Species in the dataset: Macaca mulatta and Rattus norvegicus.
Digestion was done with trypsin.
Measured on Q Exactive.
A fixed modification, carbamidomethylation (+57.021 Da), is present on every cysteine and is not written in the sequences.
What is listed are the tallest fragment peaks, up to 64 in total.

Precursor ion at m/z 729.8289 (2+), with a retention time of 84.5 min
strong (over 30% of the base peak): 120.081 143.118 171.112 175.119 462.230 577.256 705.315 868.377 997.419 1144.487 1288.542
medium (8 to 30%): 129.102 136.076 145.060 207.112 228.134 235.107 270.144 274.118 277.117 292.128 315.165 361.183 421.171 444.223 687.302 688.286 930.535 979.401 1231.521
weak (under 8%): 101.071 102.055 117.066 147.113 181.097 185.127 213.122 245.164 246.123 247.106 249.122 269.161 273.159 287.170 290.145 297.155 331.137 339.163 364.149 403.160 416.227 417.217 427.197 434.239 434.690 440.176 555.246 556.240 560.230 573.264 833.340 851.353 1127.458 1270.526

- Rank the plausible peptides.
  GLGSFEYQDTADR
Reliability: secure, 99%

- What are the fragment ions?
  * 101.07 = immonium Q
* 102.06 = immonium E
* 117.07 = int. GS-CO
* 120.08 = immonium F
* 136.08 = immonium Y
* 143.12 = a2+
* 145.06 = int. GS
* 171.11 = b2+
* 175.12 = y1+
* 207.11 = int. SF-CO
* 228.13 = b3+
* 235.11 = int. SF
* 249.12 = int. FE-CO
* 277.12 = int. FE
* 287.17 = a4+
* 290.15 = y2+
* 292.13 = int. YQ
* 297.16 = b4-H2O+
* 315.17 = b4+
* 361.18 = y3+
* 364.15 = int. SFE
* 403.16 = int. EYQ-H2O
* 421.17 = int. EYQ
* 434.24 = a5+
* 434.69 = y7++
* 444.22 = b5-H2O+
* 462.23 = b5+
* 560.23 = y5-NH3+
* 573.26 = b6-H2O+
* 577.26 = y5+
* 687.30 = y6-H2O+
* 688.29 = y6-NH3+
* 705.32 = y6+
* 851.35 = y7-NH3+
* 868.38 = y7+
* 997.42 = b9+
* 1127.46 = y9-NH3+
* 1144.49 = y9+
* 1231.52 = y10+
* 1270.53 = y11-H2O+
* 1288.54 = y11+

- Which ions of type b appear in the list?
  b2, b3, b4, b5 and b9.

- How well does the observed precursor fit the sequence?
  The calculated m/z is 729.8284, so the error is +0.7 ppm.

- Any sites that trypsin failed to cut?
  Count: 0.